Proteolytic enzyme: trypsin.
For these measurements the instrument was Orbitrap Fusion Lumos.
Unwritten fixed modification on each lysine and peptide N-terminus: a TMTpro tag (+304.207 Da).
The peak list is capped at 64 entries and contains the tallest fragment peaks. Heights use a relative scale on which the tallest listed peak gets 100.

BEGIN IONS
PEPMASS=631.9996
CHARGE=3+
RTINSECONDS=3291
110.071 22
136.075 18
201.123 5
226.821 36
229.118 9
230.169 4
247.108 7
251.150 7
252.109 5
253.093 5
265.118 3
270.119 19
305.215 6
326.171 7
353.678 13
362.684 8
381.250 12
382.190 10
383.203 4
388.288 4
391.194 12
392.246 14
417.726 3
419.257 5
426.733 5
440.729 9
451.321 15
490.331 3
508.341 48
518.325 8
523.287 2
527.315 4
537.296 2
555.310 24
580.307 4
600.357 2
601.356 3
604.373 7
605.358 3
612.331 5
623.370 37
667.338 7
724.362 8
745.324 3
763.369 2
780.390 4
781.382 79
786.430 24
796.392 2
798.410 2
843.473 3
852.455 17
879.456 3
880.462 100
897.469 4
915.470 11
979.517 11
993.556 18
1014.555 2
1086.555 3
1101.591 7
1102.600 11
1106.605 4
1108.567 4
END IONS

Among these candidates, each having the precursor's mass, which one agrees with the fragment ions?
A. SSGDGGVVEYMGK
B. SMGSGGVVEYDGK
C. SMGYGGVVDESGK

Answer: B

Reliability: confident, 99%
Interpreted peaks: {"b6+": 781.382, "y2+": 508.341, "y3+": 623.370, "y4+": 786.430, "imm(Y)": 136.075, "y1+": 451.321, "b1+": 392.246, "y5+": 915.470, "b8+": 979.517, "internal VE": 229.118, "b5+": 724.362, "b4+": 667.338, "cleaved tag": 305.215, "internal VE-CO": 201.123, "b3+": 580.307, "y5-H2O+": 897.469, "b9+": 1108.567, "y3-H2O+": 605.358, "y2-H2O+": 490.331, "b2+": 523.287, "b6-H2O+": 763.369}